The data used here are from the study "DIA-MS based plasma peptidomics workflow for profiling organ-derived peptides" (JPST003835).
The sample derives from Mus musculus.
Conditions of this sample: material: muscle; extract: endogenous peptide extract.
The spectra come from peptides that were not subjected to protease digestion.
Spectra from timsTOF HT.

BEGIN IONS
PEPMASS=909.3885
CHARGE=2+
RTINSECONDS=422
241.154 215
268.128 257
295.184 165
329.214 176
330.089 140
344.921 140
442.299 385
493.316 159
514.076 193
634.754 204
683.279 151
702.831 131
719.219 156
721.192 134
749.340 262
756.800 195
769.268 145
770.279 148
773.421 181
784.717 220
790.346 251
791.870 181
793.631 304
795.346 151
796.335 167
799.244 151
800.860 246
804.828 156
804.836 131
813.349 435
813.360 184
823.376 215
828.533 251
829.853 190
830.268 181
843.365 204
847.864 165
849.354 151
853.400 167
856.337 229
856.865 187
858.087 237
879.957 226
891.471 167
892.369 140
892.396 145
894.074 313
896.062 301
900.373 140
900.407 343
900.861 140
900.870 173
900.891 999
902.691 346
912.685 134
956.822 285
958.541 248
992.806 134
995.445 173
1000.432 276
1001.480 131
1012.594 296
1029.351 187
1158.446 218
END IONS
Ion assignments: y7 = 769.268, b3 +SKI = 329.214, b4 +I = 442.299, b16 2+ = 813.349, b17 2+ +S = 856.865, b16-NH3 2+ = 804.836, b17-H2O 2+ = 847.864, parent-H2O 2+ = 900.373, parent-NH3 2+ = 900.870
First choice: SKIISSSSDGSNM(ox)EGESS 0.90
Calculated monoisotopic mass: 1816.7633 Da
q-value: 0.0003
Source protein: Seminal vesicle secretory protein 4 (Svs4, P18419)
Organism: Mus musculus
Neutral mass: 1816.762 Da
Residues the ladder does not order: S1-I3, S5-S11, N12-E16